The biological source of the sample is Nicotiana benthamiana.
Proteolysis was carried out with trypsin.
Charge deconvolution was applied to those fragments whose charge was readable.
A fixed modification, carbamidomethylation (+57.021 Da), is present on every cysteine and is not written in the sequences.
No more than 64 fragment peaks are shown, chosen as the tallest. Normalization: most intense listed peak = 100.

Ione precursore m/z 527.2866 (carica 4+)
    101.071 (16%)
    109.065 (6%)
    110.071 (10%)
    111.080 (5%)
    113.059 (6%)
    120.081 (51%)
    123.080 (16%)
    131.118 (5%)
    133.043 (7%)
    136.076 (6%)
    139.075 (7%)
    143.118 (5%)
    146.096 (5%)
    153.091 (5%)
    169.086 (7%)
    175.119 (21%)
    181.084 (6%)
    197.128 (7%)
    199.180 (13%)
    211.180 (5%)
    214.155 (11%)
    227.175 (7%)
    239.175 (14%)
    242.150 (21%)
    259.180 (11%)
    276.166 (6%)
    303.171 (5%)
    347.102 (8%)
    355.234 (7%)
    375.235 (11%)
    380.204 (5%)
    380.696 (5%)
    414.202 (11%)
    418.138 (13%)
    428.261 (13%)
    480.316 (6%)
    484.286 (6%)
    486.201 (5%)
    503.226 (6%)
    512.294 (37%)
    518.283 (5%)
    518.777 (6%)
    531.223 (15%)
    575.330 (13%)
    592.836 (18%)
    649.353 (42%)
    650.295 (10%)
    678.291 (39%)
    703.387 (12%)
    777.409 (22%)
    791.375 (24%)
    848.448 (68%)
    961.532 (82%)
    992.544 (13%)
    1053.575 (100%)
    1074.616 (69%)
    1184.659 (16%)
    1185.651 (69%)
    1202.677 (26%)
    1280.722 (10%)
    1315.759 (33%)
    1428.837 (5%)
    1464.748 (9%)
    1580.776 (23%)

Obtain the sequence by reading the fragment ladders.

The precursor sits at m/z 527.2866 with charge 4+, so the neutral mass is 2105.117 Da.

Reading from the C-terminal end, the y series starts at water plus a proton (19.018):
y1 175.119: +156.101 = R
y2 276.166: +101.047 = T
y3 375.235: +99.069 = V
y4 512.294: +137.059 = H
y5 649.353: +137.059 = H
y6 777.409: +128.056 = Q
y7 848.448: +71.039 = A
y8 961.532: +113.084 = L/I
y9 1074.616: +113.084 = L/I
y10 1202.677: +128.061 = Q
y11 1315.759: +113.082 = L/I
y12 1428.837: +113.078 = L/I
Remaining mass between the last y ion and MH+: 677.29 = an unassigned stretch

b ions in order from the N-terminus, measured from a proton (1.007):
b? 347.102: +346.095 = a gap that fits C(+57.02) + W (order open)
b? 418.138: +71.036 = A
b? 531.223: +113.085 = L/I
b? 678.291: +147.068 = F
b? 791.375: +113.084 = L/I

Partial sequence: <gap 346.095>ALFLLQLLAQHHVTR. Read L as L or I.

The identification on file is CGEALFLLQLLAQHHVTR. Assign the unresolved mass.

346.095: C[+57.0215]GE, 346.095 by calculation
The peptide's calculated mass is 2105.120 Da.

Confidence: near certain, 99%
Peak identities:
101.071 imm. Q
110.071 imm. H
120.081 imm. F
133.043 a1
175.119 y1
199.180 internal-LL-CO
214.155 internal-LQ-CO
227.175 internal-LL
242.150 internal-LQ
276.166 y2
347.102 b3
355.234 internal-LLQ
375.235 y3
380.204 y6-H2O^2+
380.696 y6-NH3^2+
418.138 b4
503.226 a5
512.294 y4
531.223 b5
592.836 y10-H2O^2+
649.353 y5
650.295 a6
678.291 b6
777.409 y6
791.375 b7
848.448 y7
961.532 y8
1074.616 y9
1184.659 y10-H2O
1185.651 y10-NH3
1202.677 y10
1315.759 y11
1428.837 y12